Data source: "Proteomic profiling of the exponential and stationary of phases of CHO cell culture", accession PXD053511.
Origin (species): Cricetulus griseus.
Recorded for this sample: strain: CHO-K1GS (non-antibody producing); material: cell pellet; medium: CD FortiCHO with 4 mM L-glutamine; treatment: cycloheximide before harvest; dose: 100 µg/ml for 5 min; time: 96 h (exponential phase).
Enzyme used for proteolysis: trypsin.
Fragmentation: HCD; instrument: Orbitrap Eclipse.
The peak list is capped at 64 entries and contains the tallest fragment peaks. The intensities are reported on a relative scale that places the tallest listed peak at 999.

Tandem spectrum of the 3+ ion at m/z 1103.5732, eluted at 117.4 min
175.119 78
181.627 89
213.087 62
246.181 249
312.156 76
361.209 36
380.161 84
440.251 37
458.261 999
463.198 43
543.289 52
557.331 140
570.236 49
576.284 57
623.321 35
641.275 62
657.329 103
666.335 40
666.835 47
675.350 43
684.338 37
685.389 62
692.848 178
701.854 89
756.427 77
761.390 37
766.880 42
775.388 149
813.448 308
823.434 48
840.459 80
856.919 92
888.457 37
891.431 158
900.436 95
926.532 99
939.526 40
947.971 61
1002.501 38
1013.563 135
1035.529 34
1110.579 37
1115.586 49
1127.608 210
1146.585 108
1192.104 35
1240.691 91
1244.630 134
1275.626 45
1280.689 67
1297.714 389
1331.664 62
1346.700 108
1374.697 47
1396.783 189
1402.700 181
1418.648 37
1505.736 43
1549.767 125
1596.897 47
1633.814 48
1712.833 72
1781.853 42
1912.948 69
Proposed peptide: ASLDRPFTNLESAFYSIVGLNSLGAQVPDVK
Posterior probability: 0.90
Runners-up: none found
Molecular formula: C149H234N38O47
Mass error: -3.3 ppm
Explained intensity: 82%
Bond coverage: 23 of 30
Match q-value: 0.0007
Observed mass: 3307.698 Da
Marked peaks:
213.087,PD internal
246.181,y2
312.156,VPD internal
361.209,y3
440.251,y4-H2O
458.261,y4
543.289,b5
557.331,y5
623.321,b6-NH3
657.329,b12-H2O²⁺
666.335,b12²⁺
666.835,b12²⁺ M+1
685.389,y6
692.848,b13-H2O²⁺
701.854,b13²⁺
756.427,y7
766.880,b14-NH3²⁺
775.388,b14²⁺
813.448,y8
856.919,b15²⁺
888.457,b8
891.431,b16-H2O²⁺
900.436,b16²⁺
926.532,y9
947.971,b17-H2O²⁺
1002.501,b9
1013.563,y10
1110.579,y11-NH3
1115.586,b10
1127.608,y11
1192.104,b22²⁺
1240.691,y12
1244.630,b11
1280.689,y13-NH3
1297.714,y13
1331.664,b12
1374.697,a13
1396.783,y14
1402.700,b13
1549.767,b14
1596.897,y16
1712.833,b15
1781.853,b16-H2O
1912.948,b17